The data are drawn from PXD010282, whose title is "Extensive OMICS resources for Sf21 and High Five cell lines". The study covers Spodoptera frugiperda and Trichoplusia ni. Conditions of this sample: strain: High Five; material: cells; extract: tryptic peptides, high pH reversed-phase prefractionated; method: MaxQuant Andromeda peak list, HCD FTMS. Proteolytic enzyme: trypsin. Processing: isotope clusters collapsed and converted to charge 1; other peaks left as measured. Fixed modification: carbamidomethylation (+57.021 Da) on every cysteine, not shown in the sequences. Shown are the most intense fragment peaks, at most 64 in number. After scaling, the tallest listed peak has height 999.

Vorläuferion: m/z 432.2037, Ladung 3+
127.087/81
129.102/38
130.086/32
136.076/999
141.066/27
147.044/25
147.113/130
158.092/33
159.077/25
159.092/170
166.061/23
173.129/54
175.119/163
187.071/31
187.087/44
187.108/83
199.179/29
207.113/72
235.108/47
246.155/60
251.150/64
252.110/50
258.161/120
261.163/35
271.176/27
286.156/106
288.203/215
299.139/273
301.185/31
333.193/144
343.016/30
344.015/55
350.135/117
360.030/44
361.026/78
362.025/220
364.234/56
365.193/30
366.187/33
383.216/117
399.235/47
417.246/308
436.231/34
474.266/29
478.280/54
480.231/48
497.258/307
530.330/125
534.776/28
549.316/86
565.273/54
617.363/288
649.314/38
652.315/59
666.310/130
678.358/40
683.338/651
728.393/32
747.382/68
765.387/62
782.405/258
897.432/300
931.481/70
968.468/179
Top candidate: YYADVWNHAR (secure, 99%)
Modified residues: none | Molecular formula: C60H79N17O16 | Calculated monoisotopic mass: 1293.5891 Da | Precursor mass error: +0.2 ppm | Explained intensity: 60% | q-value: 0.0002 | Protein: YLP motif-containing protein 1 (LOC113495584, A0A7E5VPE4) | Protein positions: 912-921 | Species: Trichoplusia ni | Observed mass: 1293.589 Da
Peaks accounted for: 175.12 (y1), 246.16 (y2), 383.22 (y3), 497.26 (y4), 683.34 (y5), 782.41 (y6), 897.43 (y7), 968.47 (y8), 158.09 (y1-NH3), 366.19 (y3-NH3), 480.23 (y4-NH3), 666.31 (y5-NH3), 765.39 (y6-NH3), 299.14 (a2), 159.08 (internal-AD-CO), 187.07 (internal-AD), 207.11 (internal-YA-CO), 235.11 (internal-YA), 252.11 (internal-NH), 258.16 (internal-VW-CO), 286.16 (internal-VW), 350.14 (internal-YAD), 136.08 (imm. Y), 159.09 (imm. W)